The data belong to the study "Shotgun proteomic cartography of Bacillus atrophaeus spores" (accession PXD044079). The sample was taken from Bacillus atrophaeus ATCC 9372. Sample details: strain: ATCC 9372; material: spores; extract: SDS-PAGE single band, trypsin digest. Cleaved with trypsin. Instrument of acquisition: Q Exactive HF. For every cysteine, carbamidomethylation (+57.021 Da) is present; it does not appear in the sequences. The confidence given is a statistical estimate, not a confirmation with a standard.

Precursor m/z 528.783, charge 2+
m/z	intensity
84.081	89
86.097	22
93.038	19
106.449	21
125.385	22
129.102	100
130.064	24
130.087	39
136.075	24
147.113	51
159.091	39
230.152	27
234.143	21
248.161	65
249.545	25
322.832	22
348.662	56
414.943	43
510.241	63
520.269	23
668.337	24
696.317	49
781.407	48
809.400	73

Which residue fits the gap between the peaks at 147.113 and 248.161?
They sit 101.048 apart, and that matches threonine (T) (residue mass 101.048).

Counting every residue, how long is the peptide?
8 residues long.

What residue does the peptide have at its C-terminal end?
Lysine, K.

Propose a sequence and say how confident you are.
SREHWLTK [0.99]

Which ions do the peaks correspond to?
imm. K-NH3 84.081
imm. L/I 86.097
y1-H2O 129.102
y1-NH3 130.087
y1 147.113
imm. W 159.091
y2-H2O 230.152
y2 248.161
b5++ 348.662
b4 510.241
precursor-NH3++ 520.269
b5 696.317
a6 781.407
b6 809.400